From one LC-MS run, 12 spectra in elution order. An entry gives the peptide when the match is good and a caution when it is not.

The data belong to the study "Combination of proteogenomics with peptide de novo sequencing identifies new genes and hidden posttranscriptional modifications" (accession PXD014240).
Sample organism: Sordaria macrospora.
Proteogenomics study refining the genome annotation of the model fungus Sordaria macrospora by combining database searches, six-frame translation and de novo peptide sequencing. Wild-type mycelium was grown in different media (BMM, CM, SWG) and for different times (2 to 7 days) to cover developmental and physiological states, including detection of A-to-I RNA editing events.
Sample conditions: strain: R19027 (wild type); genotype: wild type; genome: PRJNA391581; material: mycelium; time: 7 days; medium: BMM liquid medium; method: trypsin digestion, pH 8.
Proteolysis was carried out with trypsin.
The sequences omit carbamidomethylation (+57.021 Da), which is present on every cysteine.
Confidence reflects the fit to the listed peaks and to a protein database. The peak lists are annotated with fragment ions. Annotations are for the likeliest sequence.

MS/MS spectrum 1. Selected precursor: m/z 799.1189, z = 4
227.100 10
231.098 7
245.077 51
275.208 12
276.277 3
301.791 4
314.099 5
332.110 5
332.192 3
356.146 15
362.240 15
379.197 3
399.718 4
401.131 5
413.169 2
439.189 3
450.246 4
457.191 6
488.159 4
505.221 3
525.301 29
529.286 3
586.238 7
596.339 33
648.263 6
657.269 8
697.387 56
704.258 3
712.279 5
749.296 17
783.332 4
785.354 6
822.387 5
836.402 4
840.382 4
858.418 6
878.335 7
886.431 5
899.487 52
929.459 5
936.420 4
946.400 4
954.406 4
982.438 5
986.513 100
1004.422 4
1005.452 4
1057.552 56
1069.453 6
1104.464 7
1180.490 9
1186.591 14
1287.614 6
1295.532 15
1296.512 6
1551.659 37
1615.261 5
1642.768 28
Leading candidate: no confident match

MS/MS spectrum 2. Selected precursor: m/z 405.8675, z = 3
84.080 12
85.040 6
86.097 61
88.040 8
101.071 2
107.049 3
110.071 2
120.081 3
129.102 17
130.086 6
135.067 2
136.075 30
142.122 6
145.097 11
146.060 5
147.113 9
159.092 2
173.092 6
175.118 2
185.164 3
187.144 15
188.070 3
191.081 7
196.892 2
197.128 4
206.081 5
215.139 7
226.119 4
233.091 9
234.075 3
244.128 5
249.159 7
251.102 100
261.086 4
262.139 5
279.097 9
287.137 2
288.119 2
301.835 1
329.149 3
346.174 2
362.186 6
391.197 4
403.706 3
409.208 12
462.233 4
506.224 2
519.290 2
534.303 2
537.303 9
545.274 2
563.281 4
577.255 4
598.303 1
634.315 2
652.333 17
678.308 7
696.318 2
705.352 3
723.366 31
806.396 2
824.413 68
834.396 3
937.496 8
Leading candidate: unidentified

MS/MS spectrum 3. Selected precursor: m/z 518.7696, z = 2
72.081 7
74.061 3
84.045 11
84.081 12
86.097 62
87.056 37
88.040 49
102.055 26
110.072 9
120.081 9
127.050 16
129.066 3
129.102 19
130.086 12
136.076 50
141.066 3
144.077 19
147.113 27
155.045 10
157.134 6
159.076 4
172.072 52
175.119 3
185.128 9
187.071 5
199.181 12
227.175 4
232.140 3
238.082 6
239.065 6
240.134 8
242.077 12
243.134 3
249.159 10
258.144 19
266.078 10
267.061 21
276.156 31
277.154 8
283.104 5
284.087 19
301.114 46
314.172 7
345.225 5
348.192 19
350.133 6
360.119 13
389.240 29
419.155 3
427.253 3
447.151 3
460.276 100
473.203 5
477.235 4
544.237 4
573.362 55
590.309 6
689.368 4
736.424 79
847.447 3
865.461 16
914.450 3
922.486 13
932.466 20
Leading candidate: not identified

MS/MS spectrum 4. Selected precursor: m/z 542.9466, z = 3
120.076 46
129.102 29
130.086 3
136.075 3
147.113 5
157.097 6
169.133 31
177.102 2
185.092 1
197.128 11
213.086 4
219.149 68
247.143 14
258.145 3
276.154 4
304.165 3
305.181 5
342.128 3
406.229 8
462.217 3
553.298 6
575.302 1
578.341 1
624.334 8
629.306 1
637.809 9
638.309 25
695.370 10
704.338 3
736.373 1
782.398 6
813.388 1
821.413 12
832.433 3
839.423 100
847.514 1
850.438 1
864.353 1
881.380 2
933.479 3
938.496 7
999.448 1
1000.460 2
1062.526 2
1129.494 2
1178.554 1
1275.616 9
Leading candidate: no confident match
Several fragments fit a peptide of similar m/z: FVGSAAFTGTK, 2+, precursor 543.28. Ions: 147.113: y1 | 247.143: b2 | 304.165: b3 | 305.181: y3 | 406.229: y4 | 553.298: y5 | 624.334: y6 | 695.370: y7 | 839.423: y9 | 938.496: y10

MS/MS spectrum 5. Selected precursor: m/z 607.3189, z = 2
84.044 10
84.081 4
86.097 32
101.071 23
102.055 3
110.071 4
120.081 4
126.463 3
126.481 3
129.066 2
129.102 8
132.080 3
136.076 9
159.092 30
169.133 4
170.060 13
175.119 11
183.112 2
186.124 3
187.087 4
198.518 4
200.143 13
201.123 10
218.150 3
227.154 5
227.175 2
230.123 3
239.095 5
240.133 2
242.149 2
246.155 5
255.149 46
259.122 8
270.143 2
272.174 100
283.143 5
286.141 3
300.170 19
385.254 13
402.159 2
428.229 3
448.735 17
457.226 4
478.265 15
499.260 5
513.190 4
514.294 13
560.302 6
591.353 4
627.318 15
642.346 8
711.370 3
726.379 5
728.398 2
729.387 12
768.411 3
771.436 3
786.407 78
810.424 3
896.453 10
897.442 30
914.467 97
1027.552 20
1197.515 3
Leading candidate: no confident match

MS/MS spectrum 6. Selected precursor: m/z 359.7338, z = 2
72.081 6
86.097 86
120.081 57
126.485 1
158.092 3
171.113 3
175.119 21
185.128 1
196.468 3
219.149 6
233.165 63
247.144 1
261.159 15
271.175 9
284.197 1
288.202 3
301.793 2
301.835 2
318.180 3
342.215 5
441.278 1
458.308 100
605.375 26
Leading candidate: none found

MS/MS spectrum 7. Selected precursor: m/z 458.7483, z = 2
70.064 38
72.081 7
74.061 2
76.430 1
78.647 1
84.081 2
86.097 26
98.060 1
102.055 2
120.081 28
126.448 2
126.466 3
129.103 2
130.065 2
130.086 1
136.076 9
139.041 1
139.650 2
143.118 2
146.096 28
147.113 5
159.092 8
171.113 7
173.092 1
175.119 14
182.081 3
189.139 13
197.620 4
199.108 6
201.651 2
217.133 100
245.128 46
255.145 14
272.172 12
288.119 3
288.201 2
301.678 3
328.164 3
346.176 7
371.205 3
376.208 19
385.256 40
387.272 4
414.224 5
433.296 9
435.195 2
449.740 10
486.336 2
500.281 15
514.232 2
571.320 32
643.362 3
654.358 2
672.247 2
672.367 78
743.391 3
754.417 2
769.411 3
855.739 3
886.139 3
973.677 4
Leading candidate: no peptide assigned

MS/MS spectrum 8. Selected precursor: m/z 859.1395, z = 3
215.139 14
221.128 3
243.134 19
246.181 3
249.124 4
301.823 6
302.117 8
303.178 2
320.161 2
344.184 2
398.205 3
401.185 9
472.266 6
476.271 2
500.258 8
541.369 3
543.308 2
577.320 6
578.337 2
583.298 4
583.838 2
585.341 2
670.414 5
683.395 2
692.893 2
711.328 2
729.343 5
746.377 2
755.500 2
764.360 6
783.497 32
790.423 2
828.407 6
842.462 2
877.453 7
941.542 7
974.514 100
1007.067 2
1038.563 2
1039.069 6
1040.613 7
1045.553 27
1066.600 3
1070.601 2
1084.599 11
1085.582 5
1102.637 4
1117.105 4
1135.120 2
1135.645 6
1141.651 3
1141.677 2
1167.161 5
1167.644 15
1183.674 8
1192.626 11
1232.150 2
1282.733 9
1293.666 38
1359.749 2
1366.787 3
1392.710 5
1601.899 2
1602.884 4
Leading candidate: no reliable match

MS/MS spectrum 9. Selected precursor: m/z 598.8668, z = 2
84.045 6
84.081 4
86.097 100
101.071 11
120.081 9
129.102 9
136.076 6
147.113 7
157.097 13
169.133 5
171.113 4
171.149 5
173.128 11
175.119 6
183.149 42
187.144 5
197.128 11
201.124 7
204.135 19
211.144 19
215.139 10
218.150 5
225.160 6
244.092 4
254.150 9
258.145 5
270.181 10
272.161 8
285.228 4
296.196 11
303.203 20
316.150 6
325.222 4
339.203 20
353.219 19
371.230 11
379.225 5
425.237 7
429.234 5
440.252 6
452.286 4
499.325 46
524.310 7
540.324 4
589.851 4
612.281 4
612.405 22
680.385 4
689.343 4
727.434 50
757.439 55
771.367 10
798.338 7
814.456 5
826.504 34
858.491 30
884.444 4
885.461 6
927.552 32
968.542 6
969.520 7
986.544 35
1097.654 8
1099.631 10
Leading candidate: none found

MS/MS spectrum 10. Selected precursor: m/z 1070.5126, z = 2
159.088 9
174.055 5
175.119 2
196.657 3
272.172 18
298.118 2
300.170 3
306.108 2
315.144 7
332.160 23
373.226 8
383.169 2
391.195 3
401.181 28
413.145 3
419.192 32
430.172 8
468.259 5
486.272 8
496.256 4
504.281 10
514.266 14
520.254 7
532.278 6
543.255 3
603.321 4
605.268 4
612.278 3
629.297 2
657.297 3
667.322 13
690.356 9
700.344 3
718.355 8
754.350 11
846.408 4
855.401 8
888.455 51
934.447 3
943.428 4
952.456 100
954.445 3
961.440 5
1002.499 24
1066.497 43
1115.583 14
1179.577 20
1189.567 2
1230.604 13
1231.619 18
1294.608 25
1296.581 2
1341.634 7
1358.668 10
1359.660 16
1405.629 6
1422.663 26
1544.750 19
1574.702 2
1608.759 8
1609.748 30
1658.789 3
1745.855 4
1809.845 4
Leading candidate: not identified

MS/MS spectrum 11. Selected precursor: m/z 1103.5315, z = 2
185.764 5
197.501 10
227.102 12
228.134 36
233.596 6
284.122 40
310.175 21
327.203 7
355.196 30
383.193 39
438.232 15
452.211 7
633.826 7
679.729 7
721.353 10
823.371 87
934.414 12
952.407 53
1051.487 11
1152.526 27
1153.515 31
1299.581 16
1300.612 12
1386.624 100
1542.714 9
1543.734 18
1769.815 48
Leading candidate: unidentified

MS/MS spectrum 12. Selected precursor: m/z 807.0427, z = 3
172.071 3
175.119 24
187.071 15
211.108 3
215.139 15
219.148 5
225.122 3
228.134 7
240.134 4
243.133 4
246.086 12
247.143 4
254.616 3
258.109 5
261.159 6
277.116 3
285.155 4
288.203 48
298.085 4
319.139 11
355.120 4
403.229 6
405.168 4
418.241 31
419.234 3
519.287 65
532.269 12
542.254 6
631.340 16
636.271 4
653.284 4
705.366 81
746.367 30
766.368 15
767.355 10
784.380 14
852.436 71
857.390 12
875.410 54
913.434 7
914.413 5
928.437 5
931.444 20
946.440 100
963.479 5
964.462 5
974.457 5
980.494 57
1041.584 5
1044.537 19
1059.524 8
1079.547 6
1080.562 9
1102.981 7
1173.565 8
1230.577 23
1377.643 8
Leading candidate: unidentified
Several fragments fit a peptide of similar m/z: EIGEQNIFLFGNLAEDVEDIR, 3+, precursor 807.74. Ions: 175.119: y1 | 243.133: b2 | 288.203: y2 | 403.229: y3 | 532.269: y4 | 631.340: y5 | 746.367: y6 | 784.380: b7 | 875.410: y7 | 1044.537: b9 | 1059.524: y9